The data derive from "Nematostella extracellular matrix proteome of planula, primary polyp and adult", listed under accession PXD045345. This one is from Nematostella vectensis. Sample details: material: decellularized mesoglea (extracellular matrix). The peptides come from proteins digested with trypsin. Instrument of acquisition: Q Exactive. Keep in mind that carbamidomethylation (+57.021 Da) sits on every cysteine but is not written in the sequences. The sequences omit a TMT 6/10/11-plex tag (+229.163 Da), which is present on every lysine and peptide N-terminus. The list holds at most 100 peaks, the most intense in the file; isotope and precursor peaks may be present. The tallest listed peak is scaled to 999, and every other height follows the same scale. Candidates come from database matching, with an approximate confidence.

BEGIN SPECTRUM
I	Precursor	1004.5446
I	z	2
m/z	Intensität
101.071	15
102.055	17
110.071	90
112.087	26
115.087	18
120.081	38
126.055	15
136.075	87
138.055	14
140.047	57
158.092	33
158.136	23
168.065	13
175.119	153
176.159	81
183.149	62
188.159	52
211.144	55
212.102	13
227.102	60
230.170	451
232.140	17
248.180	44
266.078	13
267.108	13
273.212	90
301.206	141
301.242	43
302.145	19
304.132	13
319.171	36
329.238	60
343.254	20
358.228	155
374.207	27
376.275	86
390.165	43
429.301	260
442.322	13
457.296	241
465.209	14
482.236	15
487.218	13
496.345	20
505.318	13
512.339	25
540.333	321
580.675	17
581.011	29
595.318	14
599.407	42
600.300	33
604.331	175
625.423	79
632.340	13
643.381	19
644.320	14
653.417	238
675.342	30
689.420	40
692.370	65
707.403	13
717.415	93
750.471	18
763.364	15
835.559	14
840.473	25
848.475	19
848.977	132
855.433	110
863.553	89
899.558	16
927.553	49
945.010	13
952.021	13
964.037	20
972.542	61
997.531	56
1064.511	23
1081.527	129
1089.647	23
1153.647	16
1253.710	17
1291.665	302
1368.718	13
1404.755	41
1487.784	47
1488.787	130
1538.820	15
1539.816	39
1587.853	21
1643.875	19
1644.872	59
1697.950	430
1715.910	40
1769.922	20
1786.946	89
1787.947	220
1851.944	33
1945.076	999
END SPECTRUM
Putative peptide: AGVM(ox)IPIPEYPLYSGR
Confidence: 99%
Formula: C90[13C]4H147N20[15N]O25S | Share of listed intensity explained: 52% | Observed mass: 2007.075 Da | Residues the ladder does not order: P6-I7, P8-E9
Fragment assignments: 102.055 is imm E | 112.087 is imm R-NH3 | 136.075 is imm Y | 158.092 is y1-NH3 | 175.119 is y1 | 230.170 is whole tag | 232.140 is y2 | 273.212 is a1 | 301.206 is b1 | 302.145 is y3-NH3 | 304.132 is int. GVM(ox) | 319.171 is y3 | 358.228 is b2 | 374.207 is int. YPL | 390.165 is int. PEY | 429.301 is a3 | 457.296 is b3 | 465.209 is y4-NH3 | 482.236 is y4 | 487.218 is int. PEYP | 540.333 is b4-CH4SO | 595.318 is y5 | 600.300 is int. PIPEY | 604.331 is b4 | 653.417 is b5-CH4SO | 675.342 is y6-NH3 | 689.420 is a5 | 692.370 is y6 | 717.415 is b5 | 750.471 is b6-CH4SO | 763.364 is int. PEYPLY | 855.433 is y7 | 863.553 is b7-CH4SO | 899.558 is a7 | 927.553 is b7 | 972.542 is prec-CH4SO++ | 1064.511 is y9-NH3 | 1081.527 is y9 | 1089.647 is b9-CH4SO | 1153.647 is b9 | 1291.665 is y11 | 1404.755 is y12 | 1487.784 is y13-CH4SO | 1643.875 is y15-CH4SO